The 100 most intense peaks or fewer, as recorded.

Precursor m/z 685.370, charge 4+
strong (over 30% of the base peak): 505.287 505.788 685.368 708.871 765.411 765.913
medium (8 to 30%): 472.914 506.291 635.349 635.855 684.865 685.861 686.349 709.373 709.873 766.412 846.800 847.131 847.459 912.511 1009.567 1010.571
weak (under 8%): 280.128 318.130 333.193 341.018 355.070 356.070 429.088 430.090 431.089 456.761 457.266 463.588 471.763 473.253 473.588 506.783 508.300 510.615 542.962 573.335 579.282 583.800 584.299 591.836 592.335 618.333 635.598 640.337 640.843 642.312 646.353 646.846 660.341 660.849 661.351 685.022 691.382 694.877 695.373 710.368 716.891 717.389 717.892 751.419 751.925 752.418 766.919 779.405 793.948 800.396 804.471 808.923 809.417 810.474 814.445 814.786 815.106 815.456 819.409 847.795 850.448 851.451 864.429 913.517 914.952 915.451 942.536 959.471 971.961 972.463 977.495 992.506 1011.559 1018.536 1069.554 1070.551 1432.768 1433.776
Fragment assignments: 573.335 (y5) | 912.511 (y8 +PEI) | 456.761 (y8^2) | 1009.567 (y9 +P) | 505.287 (y9^2) | 814.445 (y21^3) | 846.800 (y22^3 +P) | 635.349 (y22^4) | 808.923 (b14^2) | 280.128 (b3-18) | 800.396 (b14-17^2) | 685.368 (prec^4) | 457.266 (y8^2 isotope) | 505.788 (y9^2 isotope) | 506.291 (y9^2 2nd isotope) | 635.598 (y22^4 isotope) | 814.786 (y21^3 isotope) | 847.131 (y22^3 isotope) | 847.459 (y22^3 2nd isotope) | 847.795 (y22^3 3rd isotope) | 913.517 (y8 isotope) | 1010.571 (y9 isotope)
Best hit: EAPPTFQQVRPDLHIPPEIEAVVR
P(correct): 90%
Modifications: none
Elemental formula: C124H196N34O36
Calculated monoisotopic mass: 2737.4551 Da
Cleavages seen: 6 of 23
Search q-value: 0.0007
Neutral mass: 2737.451 Da
Residues the ladder does not order: E1-A2, P4-H14, P17-I19, E20-R24

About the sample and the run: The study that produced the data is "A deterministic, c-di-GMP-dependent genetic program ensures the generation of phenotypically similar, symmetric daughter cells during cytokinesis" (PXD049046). The sample was prepared from Myxococcus xanthus. Peptides were produced with trypsin as the protease. Spectra were recorded on Orbitrap Exploris 480 using HCD fragmentation.